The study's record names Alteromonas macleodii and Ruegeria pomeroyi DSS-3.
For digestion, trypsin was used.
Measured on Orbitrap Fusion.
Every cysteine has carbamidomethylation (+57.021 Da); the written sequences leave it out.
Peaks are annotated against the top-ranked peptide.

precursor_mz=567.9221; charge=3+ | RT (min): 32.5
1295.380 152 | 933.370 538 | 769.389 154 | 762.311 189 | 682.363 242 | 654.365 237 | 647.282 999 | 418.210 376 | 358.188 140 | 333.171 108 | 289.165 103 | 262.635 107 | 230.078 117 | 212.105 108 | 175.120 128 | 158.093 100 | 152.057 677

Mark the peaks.
y1-17 at 158.09, y1 at 175.12, internal-NP at 212.11, internal-GGD at 230.08, y2 at 289.17, b6-17(2+) at 333.17, b3 at 358.19, y3 at 418.21, y6 at 647.28, b6 at 682.36, y7 at 762.31, b7 at 769.39, y10 at 933.37

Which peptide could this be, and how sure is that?
SRNPNLSGGGDGGDENR
Assignment confidence: high
Alternatives: -

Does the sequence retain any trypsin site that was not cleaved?
Uncut after R2; total 1.